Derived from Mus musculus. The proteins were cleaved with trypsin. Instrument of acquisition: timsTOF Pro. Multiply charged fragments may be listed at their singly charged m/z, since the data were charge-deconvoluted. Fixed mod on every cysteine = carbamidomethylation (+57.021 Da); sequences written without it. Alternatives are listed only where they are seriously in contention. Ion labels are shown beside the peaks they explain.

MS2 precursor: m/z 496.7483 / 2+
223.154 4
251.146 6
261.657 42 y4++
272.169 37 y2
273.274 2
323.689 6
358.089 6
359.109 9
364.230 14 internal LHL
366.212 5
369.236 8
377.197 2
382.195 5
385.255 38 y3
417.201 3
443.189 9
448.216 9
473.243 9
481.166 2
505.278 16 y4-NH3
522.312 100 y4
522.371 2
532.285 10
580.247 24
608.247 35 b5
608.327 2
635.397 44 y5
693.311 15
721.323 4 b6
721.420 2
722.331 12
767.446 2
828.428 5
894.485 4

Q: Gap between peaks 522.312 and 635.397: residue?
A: Measured gap 113.085 versus residue mass 113.084: a match to leucine or isoleucine (L/I).

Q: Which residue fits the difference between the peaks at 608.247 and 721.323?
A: A residue mass of 113.084, that of leucine or isoleucine (L/I), matches the observed gap of 113.076.

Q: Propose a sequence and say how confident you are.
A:
- [Gln->pyro-Glu]-QDMLHLPR - 90%

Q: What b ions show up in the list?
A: b5 and b6.

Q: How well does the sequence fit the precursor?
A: With a calculated m/z of 496.7527, the error comes to -8.9 ppm.